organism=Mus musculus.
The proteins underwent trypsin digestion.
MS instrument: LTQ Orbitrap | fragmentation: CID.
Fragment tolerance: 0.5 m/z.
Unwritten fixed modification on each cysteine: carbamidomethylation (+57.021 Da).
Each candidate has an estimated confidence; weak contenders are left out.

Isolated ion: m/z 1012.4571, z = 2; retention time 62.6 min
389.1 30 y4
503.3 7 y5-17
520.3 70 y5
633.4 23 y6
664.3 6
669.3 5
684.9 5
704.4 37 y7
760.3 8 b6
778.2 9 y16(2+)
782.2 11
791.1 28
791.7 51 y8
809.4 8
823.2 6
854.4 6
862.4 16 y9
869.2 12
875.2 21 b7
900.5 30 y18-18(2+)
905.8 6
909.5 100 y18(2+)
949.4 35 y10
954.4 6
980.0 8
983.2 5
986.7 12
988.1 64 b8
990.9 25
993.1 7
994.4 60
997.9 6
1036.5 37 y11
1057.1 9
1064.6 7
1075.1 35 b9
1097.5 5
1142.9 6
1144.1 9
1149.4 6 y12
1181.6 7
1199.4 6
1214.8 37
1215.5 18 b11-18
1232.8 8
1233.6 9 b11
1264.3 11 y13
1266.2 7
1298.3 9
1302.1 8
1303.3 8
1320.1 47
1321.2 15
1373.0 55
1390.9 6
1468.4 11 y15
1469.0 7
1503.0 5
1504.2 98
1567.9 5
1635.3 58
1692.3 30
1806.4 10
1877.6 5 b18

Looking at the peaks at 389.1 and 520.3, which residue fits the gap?
The gap is 131.2, which matches methionine (M), residue mass 131.0.

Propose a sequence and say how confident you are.
(carb)-YFDSFGDLSSASAIMGNAK 90%

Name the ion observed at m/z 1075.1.
m/z 1075.1 is identified as b9, representing the first 9 residues (YFDSFGDLS), charge 1+.